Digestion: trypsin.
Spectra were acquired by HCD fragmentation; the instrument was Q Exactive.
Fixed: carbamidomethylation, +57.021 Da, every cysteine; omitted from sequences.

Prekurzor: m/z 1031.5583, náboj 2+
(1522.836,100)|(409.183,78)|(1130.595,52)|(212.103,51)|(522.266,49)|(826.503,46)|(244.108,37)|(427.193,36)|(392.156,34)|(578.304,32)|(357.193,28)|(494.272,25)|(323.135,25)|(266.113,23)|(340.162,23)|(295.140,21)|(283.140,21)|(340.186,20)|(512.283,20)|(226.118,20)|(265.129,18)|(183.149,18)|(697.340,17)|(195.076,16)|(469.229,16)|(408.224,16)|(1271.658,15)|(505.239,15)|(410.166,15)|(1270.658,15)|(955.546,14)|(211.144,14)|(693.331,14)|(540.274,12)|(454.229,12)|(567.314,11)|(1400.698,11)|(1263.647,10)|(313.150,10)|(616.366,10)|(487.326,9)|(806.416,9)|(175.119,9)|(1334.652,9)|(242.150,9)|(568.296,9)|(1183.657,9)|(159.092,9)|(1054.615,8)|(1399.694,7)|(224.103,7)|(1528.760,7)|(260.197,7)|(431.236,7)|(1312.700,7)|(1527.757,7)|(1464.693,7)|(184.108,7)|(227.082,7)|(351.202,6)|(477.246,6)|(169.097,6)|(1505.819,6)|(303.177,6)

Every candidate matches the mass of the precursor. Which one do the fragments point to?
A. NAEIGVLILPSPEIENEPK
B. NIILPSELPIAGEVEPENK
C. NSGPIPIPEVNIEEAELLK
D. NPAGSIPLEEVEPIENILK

D (NPAGSIPLEEVEPIENILK). Per candidate, the matched b and y ions number 0 for A, 0 for B, 1 for C and 14 for D.

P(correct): 0.99
Ion assignments:
260.197: y(2)
487.326: y(4)
616.366: y(5)
826.503: y(7)
955.546: y(8)
1054.615: y(9)
1183.657: y(10)
1312.700: y(11)
1522.836: y(13)
212.103: b(2)
283.140: b(3)
340.162: b(4)
427.193: b(5)
540.274: b(6)
1505.819: y(13)-NH3
195.076: b(2)-NH3
265.129: b(3)-H2O
266.113: b(3)-NH3
323.135: b(4)-NH3
409.183: b(5)-H2O
410.166: b(5)-NH3
522.266: b(6)-H2O
184.108: a(2)
512.283: a(6)
169.097: int(PA)
183.149: int(IP-CO)
211.144: int(IP)
226.118: int(PAG)
313.150: int(PAGS)
340.186: int(PLE)
454.229: int(PIEN)
469.229: int(PLEE)
567.314: int(PIENI)
568.296: int(PLEEV)
697.340: int(PLEEVE)
Another precursor seems to contribute: WGLLQEGM[+15.9949]PNLLDFQQR/2 at m/z 1031.01, with y(1) 175.119, b(2) 244.108, y(2) 303.177, b(3) 357.193, y(3) 431.236, y(4) 578.304, y(5) 693.331, y(6) 806.416, y(9) 1130.595, y(11) 1334.652